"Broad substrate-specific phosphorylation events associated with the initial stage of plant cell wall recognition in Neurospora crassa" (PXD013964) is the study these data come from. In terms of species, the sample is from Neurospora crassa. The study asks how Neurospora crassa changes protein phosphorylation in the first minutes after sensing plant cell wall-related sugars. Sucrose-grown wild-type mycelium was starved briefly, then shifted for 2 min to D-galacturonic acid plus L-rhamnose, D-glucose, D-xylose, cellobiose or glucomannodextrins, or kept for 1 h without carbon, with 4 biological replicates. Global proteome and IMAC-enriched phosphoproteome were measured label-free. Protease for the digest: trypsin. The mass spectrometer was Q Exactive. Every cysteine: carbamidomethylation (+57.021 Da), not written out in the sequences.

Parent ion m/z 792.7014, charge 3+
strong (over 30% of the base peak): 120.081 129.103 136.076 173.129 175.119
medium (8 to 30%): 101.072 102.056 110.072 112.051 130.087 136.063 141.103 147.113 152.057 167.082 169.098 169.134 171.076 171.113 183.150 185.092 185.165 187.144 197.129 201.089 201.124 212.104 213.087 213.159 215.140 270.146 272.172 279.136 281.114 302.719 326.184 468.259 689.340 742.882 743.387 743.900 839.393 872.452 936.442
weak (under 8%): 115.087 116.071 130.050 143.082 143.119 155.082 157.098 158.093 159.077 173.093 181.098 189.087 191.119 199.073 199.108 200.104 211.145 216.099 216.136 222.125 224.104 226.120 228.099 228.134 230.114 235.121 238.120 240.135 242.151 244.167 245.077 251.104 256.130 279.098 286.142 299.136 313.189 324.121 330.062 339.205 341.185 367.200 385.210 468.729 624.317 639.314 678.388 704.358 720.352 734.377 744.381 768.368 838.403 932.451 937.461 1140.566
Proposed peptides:
1. VLYDGLVDYEDGTPASTSQM[Oxidation]AK, probability 0.60
2. something unlisted, probability 0.40
Annotation:
101.072: Q immonium
102.056: E immonium
129.103: y1-H2O
130.087: y1-NH3
136.076: Y immonium
147.113: y1
185.165: a2
201.124: y2-NH3
213.159: b2
468.729: y9++
704.358: y7-CH4SO
768.368: y7
839.393: y8
872.452: y9-CH4SO
936.442: y9